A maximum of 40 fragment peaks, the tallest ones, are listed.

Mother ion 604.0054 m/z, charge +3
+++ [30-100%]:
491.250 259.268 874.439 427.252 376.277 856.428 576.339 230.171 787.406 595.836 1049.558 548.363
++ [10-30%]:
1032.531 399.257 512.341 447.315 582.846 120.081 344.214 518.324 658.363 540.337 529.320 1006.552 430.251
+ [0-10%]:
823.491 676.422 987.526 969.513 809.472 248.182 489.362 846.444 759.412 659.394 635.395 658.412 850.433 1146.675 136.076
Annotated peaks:
376.277 → y1 +K[+229.1629]
447.315 → y2 +A
548.363 → y3 +T
676.422 → y4 +Q
823.491 → y5 +F
430.251 → b2 +[+229.1629]-AE
529.320 → b3 +V
658.363 → b4 +E
787.406 → b5 +E
874.439 → b6 +S
987.526 → b7 +I
658.412 → y4-H2O
659.394 → y4-NH3
856.428 → b6-H2O
969.513 → b7-H2O
759.412 → a5
846.444 → a6
120.081 → imm F
230.171 → tag ion
Call: [+229.1629]-AEVEESIFQTAK[+229.1629]
Match confidence: 0.99
Alternative assignments: nothing close
Formula: C75[13C]8H134N16[15N]2O26 | Calculated mass: 1808.9926 Da | Precursor mass error: +1.0 ppm | Cleavages seen: 10 of 11 | From protein: Asparagine--tRNA ligase (asnS, P39772) | Location: 50-61 | Organism: Bacillus subtilis | Precursor neutral mass: 1808.994 Da

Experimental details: Origin (species): Bacillus subtilis PY79. Peptides were generated by digestion with trypsin. The data come from Orbitrap Fusion.